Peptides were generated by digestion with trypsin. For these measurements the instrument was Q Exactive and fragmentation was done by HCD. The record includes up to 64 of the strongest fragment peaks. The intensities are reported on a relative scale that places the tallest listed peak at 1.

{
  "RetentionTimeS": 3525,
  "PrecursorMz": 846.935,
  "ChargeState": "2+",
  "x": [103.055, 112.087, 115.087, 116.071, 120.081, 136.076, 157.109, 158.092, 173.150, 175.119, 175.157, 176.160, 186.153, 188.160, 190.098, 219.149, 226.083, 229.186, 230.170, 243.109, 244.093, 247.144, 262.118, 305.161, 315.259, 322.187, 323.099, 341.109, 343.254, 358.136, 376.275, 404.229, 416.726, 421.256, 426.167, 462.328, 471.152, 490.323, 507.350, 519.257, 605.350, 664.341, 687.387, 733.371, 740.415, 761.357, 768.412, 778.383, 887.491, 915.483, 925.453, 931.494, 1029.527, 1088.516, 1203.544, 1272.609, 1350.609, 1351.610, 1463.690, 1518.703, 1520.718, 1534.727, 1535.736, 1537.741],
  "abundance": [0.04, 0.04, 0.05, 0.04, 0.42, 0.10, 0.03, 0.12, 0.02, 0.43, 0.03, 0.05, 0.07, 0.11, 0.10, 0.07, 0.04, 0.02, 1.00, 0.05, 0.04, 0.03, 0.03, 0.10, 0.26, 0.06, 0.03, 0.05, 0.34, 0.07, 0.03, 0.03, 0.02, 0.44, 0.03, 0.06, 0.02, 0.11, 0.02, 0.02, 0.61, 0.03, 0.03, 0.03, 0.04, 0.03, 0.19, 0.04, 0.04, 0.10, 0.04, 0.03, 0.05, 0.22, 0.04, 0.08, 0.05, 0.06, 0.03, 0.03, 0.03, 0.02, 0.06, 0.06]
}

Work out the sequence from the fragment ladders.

The uncharged mass of the precursor at m/z 846.935 (2+) is 1691.855 Da.

y series read C-terminus first; origin at water plus a proton (19.018):
y1 175.119: +156.101 = R
y2 322.187: +147.068 = F
y3 421.256: +99.069 = V
y5 664.341: +243.085 = tentatively D + Q, or E + N, or G + W, order unknown
y6 778.383: +114.042 = N
y7 925.453: +147.070 = F
y8 1088.516: +163.063 = Y
y9 1203.544: +115.028 = D
y10 1350.609: +147.065 = F
Remaining mass between the last y ion and MH+: 342.25 = L/I with the terminal +229.16

Reading from the N-terminal end, the b series starts at a proton (1.007):
b1 343.254: +342.247 = L/I with the terminal +229.16
b2 490.323: +147.069 = F
b3 605.350: +115.027 = D
b4 768.412: +163.062 = Y
b5 915.483: +147.071 = F
b6 1029.527: +114.044 = N
b8 1272.609: +243.082 = tentatively D + Q, or E + N, or G + W, order unknown
The gap from the last b ion to the whole peptide (MH+, less water) is 402.24, which corresponds to residues left unassigned

From these steps alone: (tmt)-LFDYFN(243.082 Da)VFR. Leu and Ile weigh the same, so both are written L.

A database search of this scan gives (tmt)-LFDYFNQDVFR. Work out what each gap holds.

243.082 Da is QD, whose residues add up to 243.086.
The peptide's calculated mass is 1691.851 Da.

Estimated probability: 99%
Peak identities: imm(R-NH3) 112.087, imm(F) 120.081, imm(Y) 136.076, y1-H2O 157.109, y1-NH3 158.092, y1 175.119, int VF-CO 219.149, whole tag 230.170, int NQ 243.109, int QD 244.093, int VF 247.144, int FN 262.118, y2-NH3 305.161, a1 315.259, y2 322.187, b1 343.254, int NQD 358.136, y3-NH3 404.229, y3 421.256, int FDY 426.167, a2 462.328, b2 490.323, y4-NH3 519.257, b3 605.350, y5 664.341, a4 740.415, y6-NH3 761.357, b4 768.412, y6 778.383, a5 887.491, b5 915.483, y7 925.453, b6 1029.527, y8 1088.516, y9 1203.544, b8 1272.609, y10 1350.609, y10 13C 1351.610